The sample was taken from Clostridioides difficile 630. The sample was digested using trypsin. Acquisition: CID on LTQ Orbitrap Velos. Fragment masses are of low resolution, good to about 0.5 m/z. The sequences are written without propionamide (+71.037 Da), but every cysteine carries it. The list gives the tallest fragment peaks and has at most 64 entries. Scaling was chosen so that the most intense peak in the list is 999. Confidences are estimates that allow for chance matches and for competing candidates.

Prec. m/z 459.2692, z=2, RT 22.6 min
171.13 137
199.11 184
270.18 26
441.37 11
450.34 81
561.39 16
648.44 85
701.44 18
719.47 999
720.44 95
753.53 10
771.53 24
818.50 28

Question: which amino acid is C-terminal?
Lysine, written K.

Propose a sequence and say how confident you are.
VVASETAIK
Chance of being right: 0.99

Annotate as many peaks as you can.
{"a2": 171.13, "b2": 199.11, "b3": 270.18, "precursor-H2O++": 450.34, "y5": 561.39, "y6": 648.44, "y7-H2O": 701.44, "y7": 719.47, "y7 13C": 720.44, "b8-H2O": 753.53, "b8": 771.53, "y8": 818.50}

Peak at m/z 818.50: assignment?
The ion at m/z 818.50 is y8, corresponding to the last 8 residues (VASETAIK), charge 1+.